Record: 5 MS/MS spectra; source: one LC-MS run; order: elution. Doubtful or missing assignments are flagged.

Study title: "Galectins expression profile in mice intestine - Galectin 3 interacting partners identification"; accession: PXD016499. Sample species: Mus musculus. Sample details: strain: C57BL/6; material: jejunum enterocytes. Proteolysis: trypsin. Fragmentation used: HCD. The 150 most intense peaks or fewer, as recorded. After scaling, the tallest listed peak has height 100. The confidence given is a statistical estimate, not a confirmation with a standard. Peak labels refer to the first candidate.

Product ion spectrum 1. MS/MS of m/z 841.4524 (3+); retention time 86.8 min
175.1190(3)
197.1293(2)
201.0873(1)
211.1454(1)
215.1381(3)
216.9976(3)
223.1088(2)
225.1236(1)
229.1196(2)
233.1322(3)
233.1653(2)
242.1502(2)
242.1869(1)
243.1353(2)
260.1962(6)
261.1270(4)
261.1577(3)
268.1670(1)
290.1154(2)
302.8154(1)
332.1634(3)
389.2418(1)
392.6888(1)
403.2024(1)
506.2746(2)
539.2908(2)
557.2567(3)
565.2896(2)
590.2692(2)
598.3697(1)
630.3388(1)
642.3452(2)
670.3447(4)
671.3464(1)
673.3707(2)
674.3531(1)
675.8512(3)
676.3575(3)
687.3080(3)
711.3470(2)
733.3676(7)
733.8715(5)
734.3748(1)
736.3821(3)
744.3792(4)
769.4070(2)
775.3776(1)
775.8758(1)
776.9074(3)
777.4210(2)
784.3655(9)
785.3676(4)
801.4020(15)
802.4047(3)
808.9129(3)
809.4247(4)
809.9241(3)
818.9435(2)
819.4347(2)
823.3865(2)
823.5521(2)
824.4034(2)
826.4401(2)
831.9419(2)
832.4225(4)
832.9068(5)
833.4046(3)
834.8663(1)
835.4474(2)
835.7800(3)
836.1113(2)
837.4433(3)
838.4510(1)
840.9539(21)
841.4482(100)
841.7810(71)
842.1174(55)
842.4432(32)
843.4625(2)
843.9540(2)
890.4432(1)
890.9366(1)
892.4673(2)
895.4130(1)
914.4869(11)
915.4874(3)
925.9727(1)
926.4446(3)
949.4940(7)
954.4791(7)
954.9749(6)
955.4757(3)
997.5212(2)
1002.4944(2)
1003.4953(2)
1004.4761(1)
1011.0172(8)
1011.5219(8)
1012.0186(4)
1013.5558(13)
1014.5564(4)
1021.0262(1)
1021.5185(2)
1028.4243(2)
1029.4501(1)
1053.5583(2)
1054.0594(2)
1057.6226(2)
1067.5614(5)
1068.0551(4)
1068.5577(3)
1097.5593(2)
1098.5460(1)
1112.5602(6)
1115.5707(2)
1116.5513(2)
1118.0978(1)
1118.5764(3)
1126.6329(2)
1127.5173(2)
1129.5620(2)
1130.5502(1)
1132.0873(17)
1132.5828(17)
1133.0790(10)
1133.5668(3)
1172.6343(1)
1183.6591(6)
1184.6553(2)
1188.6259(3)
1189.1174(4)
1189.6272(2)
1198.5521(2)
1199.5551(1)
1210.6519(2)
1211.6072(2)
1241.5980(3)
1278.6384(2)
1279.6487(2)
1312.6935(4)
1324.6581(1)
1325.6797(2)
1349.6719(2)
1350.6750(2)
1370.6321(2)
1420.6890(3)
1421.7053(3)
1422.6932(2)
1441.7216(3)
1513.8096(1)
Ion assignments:
mz,ion
260.1962,y(2)
389.2418,y(3)
1057.6226,y(11)
1172.6343,y(12)
843.4625,y(16)(2+)
1021.0262,y(19)(2+)
837.4433,b(7)
675.8512,b(11)(2+)
733.3676,b(12)(2+)
890.4432,b(16)(2+)
925.9727,b(17)(2+)
954.4791,b(18)(2+)
1011.0172,b(19)(2+)
1067.5614,b(20)(2+)
1132.0873,b(21)(2+)
1188.6259,b(22)(2+)
242.1869,y(2)-H2O
598.3697,y(5)-NH3
1133.5668,y(21)-H2O(2+)
819.4347,b(7)-H2O
1002.4944,b(19)-NH3(2+)
835.4474,p-H2O(3+)
841.4482,p(3+)
242.1502,AGL internal
676.3575,b(11)(2+) 13C
733.8715,b(12)(2+) 13C
734.3748,b(12)(2+) 13C2
835.7800,p-H2O(3+) 13C
836.1113,p-H2O(3+) 13C2
838.4510,b(7) 13C
841.7810,p(3+) 13C
842.1174,p(3+) 13C2
954.9749,b(18)(2+) 13C
955.4757,b(18)(2+) 13C2
1011.5219,b(19)(2+) 13C
1012.0186,b(19)(2+) 13C2
1068.0551,b(20)(2+) 13C
1068.5577,b(20)(2+) 13C2
1132.5828,b(21)(2+) 13C
1133.0790,b(21)(2+) 13C2
1189.1174,b(22)(2+) 13C
1189.6272,b(22)(2+) 13C2
Top hit: (+26)-IVSRPEELREDDVGTGAGLLEIK
Conf.: 0.30

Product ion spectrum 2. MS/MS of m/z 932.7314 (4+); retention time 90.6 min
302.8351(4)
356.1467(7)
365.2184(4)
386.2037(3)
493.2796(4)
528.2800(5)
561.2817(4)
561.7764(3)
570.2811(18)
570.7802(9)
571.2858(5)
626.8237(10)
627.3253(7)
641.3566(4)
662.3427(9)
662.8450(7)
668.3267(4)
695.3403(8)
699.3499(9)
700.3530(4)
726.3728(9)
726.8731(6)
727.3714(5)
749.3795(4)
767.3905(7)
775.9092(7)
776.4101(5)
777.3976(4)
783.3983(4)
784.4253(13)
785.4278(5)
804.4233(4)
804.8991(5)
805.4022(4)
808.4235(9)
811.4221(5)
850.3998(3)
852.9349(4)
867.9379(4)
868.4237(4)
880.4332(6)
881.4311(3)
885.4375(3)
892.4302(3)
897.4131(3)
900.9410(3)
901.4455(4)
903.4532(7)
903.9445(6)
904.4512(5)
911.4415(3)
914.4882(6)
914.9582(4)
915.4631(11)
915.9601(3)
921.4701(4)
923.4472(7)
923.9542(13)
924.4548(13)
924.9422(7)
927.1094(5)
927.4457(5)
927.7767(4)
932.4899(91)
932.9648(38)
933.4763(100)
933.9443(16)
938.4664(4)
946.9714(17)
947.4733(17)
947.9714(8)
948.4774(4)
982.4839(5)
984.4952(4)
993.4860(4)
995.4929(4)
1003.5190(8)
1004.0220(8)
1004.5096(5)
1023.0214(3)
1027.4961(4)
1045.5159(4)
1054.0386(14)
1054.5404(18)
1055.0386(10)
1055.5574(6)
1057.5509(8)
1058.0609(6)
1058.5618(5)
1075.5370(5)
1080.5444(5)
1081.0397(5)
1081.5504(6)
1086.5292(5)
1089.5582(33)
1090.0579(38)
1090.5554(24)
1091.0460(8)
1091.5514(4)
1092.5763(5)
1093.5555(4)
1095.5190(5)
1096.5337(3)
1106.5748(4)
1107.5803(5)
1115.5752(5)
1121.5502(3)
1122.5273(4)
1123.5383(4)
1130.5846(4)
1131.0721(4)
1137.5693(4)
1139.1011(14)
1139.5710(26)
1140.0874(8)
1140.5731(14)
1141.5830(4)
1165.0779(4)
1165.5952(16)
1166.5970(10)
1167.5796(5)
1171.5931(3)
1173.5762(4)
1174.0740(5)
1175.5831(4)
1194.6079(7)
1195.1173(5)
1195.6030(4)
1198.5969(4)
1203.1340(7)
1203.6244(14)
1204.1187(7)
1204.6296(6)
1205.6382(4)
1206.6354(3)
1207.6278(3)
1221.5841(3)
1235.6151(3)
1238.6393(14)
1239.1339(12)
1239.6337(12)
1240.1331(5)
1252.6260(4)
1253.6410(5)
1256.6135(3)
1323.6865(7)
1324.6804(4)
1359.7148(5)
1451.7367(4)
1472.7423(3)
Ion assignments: no assignments
Top hit: unidentified

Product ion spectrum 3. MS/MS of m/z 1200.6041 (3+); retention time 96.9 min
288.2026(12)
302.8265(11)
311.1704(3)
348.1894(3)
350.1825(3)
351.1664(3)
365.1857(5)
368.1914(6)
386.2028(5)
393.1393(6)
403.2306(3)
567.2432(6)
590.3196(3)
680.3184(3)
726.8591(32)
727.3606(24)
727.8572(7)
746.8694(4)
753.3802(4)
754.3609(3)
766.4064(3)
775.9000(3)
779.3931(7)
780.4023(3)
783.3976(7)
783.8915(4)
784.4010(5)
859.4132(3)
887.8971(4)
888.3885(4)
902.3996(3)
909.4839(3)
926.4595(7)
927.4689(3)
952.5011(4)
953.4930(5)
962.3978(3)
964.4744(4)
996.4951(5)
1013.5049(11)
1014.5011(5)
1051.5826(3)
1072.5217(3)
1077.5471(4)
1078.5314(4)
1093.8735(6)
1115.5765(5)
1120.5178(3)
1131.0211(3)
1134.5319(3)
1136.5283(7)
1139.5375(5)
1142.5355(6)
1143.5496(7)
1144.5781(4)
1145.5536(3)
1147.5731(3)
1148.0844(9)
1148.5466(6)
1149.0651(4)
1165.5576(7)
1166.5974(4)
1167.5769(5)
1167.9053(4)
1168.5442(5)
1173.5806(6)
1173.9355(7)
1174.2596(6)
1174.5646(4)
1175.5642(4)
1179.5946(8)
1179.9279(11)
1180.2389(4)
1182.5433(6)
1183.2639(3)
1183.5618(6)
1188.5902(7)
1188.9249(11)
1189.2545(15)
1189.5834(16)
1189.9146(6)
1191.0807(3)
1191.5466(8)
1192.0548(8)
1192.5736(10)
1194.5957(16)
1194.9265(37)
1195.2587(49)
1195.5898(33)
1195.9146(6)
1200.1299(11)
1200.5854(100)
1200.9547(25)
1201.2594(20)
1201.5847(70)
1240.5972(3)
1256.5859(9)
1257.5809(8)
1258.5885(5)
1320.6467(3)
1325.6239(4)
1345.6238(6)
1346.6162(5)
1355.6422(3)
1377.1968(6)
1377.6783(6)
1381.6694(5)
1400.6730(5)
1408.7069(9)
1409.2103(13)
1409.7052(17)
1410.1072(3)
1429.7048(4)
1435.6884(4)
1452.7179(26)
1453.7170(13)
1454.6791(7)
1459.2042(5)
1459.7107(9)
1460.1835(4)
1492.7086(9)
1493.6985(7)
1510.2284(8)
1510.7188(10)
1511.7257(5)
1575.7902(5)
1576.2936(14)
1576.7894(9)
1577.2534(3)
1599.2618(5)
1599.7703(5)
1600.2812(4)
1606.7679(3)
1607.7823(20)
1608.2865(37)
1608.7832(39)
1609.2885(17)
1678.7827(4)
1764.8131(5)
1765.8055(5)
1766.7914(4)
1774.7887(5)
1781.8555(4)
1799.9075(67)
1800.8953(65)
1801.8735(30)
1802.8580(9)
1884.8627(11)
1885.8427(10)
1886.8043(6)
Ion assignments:
mz,ion
365.1857,y(3)
567.2432,y(5)
680.3184,y(6)
964.4744,y(9)
1077.5471,y(10)
1192.5736,y(11)
1320.6467,y(12)
1435.6884,y(13)
1492.7086,y(14)
746.8694,y(14)(2+)
1606.7679,y(15)
1764.8131,y(17)
1408.7069,y(27)(2+)
1459.2042,y(28)(2+)
1607.7823,y(31)(2+)
386.2028,b(3)
1139.5375,b(10)
775.9000,b(14)(2+)
1174.5646,y(11)-H2O
1165.5576,y(23)-H2O(2+)
1575.7902,y(31)-CH4SO(2+)
1599.2618,y(31)-NH3(2+)
368.1914,b(3)-H2O
766.4064,b(7)-H2O
909.4839,b(17)-H2O(2+)
953.4930,b(18)-NH3(2+)
1194.5957,p-H2O(3+)
1175.5642,y(11)-H2O 13C
1194.9265,p-H2O(3+) 13C
1195.2587,p-H2O(3+) 13C2
1195.5898,p-H2O(3+) 13C3
1409.2103,y(27)(2+) 13C
1409.7052,y(27)(2+) 13C2
1459.7107,y(28)(2+) 13C
1576.2936,y(31)-CH4SO(2+) 13C
1576.7894,y(31)-CH4SO(2+) 13C2
1599.7703,y(31)-NH3(2+) 13C
1600.2812,y(31)-NH3(2+) 13C2
1608.2865,y(31)(2+) 13C
1608.7832,y(31)(2+) 13C2
1609.2885,y(31)(2+) 13C3
1765.8055,y(17) 13C
Top hit: (ac)-QSKPVTTPEEIAQVATISANGDKDIGNIISDAM(ox)K
Conf.: 0.35

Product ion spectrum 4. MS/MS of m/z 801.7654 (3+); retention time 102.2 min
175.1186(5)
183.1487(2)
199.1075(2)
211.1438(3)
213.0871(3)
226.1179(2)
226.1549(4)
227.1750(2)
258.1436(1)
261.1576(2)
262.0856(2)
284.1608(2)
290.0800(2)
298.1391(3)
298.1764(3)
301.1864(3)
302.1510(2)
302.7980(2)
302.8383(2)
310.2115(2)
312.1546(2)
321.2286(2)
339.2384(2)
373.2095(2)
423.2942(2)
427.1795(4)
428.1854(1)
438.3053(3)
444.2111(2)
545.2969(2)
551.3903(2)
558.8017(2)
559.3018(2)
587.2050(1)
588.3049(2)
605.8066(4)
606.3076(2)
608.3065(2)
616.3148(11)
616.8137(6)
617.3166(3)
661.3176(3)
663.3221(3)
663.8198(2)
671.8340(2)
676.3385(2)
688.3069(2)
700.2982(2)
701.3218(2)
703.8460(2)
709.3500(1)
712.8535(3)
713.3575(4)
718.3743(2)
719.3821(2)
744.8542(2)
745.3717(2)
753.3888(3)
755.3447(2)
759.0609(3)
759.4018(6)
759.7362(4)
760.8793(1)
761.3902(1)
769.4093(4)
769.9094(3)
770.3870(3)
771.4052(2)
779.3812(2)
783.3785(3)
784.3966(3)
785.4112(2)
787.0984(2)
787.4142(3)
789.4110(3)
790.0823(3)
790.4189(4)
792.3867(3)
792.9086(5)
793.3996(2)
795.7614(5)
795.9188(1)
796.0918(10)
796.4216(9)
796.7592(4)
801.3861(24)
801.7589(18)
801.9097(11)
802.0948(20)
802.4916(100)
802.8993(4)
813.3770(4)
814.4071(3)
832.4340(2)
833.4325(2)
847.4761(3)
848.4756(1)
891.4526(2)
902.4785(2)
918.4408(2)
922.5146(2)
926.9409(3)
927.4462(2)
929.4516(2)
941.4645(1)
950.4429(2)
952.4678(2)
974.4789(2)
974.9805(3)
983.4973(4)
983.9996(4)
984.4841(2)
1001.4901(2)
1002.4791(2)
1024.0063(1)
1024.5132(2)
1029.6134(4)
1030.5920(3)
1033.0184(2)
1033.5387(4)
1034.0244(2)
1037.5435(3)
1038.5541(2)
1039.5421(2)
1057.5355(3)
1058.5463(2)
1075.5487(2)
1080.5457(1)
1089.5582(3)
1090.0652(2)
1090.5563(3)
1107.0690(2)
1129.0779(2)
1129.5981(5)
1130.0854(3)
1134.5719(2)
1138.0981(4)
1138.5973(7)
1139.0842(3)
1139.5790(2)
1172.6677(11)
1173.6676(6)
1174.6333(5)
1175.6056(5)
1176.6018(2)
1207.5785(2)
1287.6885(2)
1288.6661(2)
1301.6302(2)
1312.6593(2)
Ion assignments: no assignments
Top hit: unknown

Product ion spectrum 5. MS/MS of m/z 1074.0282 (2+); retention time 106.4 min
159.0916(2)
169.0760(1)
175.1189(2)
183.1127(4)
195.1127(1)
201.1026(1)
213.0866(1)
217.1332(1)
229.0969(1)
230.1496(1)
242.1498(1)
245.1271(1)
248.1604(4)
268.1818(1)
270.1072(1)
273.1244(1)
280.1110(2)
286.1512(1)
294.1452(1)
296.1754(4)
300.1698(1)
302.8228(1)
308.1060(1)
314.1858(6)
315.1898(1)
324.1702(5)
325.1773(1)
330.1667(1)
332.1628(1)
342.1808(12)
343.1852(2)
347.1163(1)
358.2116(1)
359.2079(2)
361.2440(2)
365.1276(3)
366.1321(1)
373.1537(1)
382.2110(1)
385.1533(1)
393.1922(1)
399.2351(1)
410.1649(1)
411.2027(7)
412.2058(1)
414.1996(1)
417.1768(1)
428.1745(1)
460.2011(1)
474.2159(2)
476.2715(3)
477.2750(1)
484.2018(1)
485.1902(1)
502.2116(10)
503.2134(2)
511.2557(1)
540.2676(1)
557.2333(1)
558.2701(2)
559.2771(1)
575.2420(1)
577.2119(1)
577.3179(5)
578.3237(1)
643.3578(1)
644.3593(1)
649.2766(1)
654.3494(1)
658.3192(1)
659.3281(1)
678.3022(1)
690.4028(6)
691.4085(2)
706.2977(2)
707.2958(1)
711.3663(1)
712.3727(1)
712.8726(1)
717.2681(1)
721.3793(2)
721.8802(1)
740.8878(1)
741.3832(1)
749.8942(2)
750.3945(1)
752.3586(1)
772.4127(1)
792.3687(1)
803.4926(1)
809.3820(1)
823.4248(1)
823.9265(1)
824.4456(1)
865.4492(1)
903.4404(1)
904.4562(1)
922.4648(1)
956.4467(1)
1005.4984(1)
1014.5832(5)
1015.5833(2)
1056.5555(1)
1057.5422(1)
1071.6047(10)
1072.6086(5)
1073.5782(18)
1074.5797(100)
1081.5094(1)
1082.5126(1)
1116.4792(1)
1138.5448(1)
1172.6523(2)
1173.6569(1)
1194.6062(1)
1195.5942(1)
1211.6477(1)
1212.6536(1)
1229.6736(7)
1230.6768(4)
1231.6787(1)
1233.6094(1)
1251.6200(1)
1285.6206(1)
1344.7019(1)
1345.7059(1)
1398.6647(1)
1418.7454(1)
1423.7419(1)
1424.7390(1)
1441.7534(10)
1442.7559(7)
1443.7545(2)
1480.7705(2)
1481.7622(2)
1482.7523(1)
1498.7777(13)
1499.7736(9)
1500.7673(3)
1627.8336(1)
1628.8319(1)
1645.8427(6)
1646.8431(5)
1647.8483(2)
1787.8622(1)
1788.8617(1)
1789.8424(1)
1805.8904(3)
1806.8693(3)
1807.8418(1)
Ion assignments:
mz,ion
248.1604,y(2)
361.2440,y(3)
476.2715,y(4)
577.3179,y(5)
690.4028,y(6)
803.4926,y(7)
1014.5832,y(9)
1071.6047,y(10)
1172.6523,y(11)
1229.6736,y(12)
1344.7019,y(13)
1441.7534,y(14)
721.3793,y(14)(2+)
1498.7777,y(15)
749.8942,y(15)(2+)
1645.8427,y(16)
823.4248,y(16)(2+)
903.4404,y(17)(2+)
342.1808,b(2)
502.2116,b(3)
649.2766,b(4)
706.2977,b(5)
230.1496,y(2)-H2O
1423.7419,y(14)-H2O
712.3727,y(14)-H2O(2+)
1480.7705,y(15)-H2O
740.8878,y(15)-H2O(2+)
1627.8336,y(16)-H2O
1787.8622,y(17)-H2O
1788.8617,y(17)-NH3
324.1702,b(2)-H2O
484.2018,b(3)-H2O
314.1858,a(2)
474.2159,a(3)
678.3022,a(5)
213.0866,PD internal
270.1072,GPD internal
280.1110,C(cam)F-CO internal
308.1060,C(cam)F internal
330.1667,LTD internal
347.1163,WC(cam) internal
365.1276,C(cam)FG internal
382.2110,GPNI internal
417.1768,FGPD internal
428.1745,PDGTG internal
654.3494,PNILTD internal
159.0916,immonium W
315.1898,a(2) 13C
343.1852,b(2) 13C
366.1321,C(cam)FG internal 13C
477.2750,y(4) 13C
503.2134,b(3) 13C
578.3237,y(5) 13C
691.4085,y(6) 13C
707.2958,b(5) 13C
712.8726,y(14)-H2O(2+) 13C
721.8802,y(14)(2+) 13C
741.3832,y(15)-H2O(2+) 13C
750.3945,y(15)(2+) 13C
823.9265,y(16)(2+) 13C
1015.5833,y(9) 13C
1072.6086,y(10) 13C
1173.6569,y(11) 13C
1230.6768,y(12) 13C
1231.6787,y(12) 13C2
1345.7059,y(13) 13C
1424.7390,y(14)-H2O 13C
1442.7559,y(14) 13C
1443.7545,y(14) 13C2
1481.7622,y(15)-H2O 13C
1499.7736,y(15) 13C
1500.7673,y(15) 13C2
1628.8319,y(16)-H2O 13C
1646.8431,y(16) 13C
1647.8483,y(16) 13C2
Top hit: (ac)-IWC(cam)FGPDGTGPNILTDITK
Conf.: 0.70